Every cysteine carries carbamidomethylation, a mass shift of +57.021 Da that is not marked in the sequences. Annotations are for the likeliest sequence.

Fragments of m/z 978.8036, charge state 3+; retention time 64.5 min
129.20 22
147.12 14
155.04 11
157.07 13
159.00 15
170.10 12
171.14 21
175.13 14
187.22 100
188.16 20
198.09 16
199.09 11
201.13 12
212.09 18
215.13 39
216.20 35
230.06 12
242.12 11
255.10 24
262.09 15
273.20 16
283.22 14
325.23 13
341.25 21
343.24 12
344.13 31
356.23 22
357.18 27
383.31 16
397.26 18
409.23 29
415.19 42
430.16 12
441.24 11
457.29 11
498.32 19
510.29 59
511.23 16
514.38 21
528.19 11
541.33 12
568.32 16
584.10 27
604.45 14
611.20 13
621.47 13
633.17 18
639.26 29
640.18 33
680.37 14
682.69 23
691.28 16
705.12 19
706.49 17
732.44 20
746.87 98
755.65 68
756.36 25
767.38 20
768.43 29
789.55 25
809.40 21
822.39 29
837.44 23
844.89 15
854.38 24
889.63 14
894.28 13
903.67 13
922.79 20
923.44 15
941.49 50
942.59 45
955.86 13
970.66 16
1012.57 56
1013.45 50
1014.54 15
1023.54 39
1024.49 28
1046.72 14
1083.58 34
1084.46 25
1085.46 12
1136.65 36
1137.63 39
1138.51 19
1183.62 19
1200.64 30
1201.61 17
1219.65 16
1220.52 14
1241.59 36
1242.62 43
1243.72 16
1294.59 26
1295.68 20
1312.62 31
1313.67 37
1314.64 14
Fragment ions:
| m/z | ion |
|---|---|
| 147.12 | y1 |
| 262.09 | y2 |
| 409.23 | y3 |
| 510.29 | y4 |
| 639.26 | y5 |
| 767.38 | y6 |
| 854.38 | y7 |
| 941.49 | y8 |
| 1012.57 | y9 |
| 1083.58 | y10 |
| 1241.59 | y12 |
| 1312.62 | y13 |
| 215.13 | b2 |
| 344.13 | b3 |
| 415.19 | b4 |
| 514.38 | b5 |
| 837.44 | b8 |
| 1023.54 | b10 |
| 1136.65 | b11 |
| 755.65 | b15++ |
| 923.44 | y8-H2O |
| 397.26 | b4-H2O |
| 1219.65 | b12-H2O |
| 187.22 | a2 |
| 809.40 | a8 |
| 1294.59 | b13 or y13-H2O |
| 511.23 | y4 M+1 |
| 1024.49 | b10 M+1 |
| 1084.46 | y10 M+1 |
| 1220.52 | b12-H2O M+1 |
Putative IDs: {"TLEAVADHGEITGNTIAGTAASSQETFDK": 0.99}
Modifications: none | Bonds covered: 20 of 28 | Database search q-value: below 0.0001 | Protein match: Transaldolase (tal, A0QWX9) | Location: 300-328 | Measured neutral mass: 2933.389 Da | Residues whose order the peaks leave open: T1-L2, A6-H8, G9-E10, T12-T15, G18-T19

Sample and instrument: The sample was prepared from Mycolicibacterium smegmatis. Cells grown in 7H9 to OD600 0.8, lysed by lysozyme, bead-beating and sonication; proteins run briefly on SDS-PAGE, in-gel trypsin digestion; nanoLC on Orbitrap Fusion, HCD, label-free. Recorded for this sample: material: whole cells; medium: Middlebrook 7H9; time: mid-exponential phase (OD600 0.8); genotype: wild type. Peptides were produced with trypsin as the protease. The mass spectrometer was Orbitrap Fusion. Fragments were measured at unit resolution, so match them within 0.5 m/z.